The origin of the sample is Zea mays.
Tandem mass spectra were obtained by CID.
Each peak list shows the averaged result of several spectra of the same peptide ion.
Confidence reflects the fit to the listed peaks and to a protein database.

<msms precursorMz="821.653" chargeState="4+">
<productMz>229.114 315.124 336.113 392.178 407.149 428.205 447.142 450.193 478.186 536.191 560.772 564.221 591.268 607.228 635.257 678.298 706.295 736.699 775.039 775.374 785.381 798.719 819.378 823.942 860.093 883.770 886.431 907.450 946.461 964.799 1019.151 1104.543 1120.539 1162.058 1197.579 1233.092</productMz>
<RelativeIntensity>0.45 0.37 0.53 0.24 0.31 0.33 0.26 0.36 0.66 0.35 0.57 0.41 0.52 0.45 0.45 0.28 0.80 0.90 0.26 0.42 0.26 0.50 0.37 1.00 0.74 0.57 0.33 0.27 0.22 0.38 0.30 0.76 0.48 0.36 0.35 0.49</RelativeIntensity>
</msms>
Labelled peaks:
y7 785.381
y8 886.431
y10 1120.539
y10++ 560.772
y21++ 1104.543
y21+++ 736.699
y22++ 1162.058
y22+++ 775.039
y23++ 1197.579
y23+++ 798.719
y24++ 1233.092
y25+++ 860.093
y26+++ 883.770
y27+++ 907.450
y29+++ 964.799
y30+++ 1019.151
b2 229.114
b3 392.178
b5 564.221
b6 635.257
b7 706.295
b8 819.378
a7 678.298
int(GDAA) 315.124
int(YGD) 336.113
int(YGDA) 407.149
int(TYGQ) 450.193
y22+++ isotope 775.374
Possible sequences:
1) VEYGDAAIAADPAGAHVISHAFPHTYGQPIAH 90%
PTMs: none
Theoretical neutral mass: 3282.5847 Da
Intensity explained: 77%
Order not fixed by the main ion series: V1-E2, G4-D5, P12-F22, P23-H24, Y26-H32